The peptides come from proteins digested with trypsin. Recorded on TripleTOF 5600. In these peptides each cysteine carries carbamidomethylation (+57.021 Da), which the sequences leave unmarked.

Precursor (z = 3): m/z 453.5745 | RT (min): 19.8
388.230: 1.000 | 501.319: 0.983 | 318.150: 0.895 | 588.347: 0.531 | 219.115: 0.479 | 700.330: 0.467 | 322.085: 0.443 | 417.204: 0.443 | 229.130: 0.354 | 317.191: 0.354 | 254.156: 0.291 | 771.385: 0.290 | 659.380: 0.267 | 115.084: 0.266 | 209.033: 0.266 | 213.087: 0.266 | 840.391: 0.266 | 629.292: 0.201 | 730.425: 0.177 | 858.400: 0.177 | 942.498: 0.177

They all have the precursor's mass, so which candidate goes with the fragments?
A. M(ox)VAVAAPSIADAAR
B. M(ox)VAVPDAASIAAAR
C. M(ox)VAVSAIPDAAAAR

Final answer: B, M(ox)VAVPDAASIAAAR.

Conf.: very high
Ions assigned:
y3 317.19
y4 388.23
y5 501.32
y6 588.35
y7 659.38
y8 730.43
y10 942.50
b3 318.15
b6 629.29
b7 700.33
b8 771.39
b9 858.40
y2-NH3 229.13
b9-H2O 840.39
a2 219.12
PD internal 213.09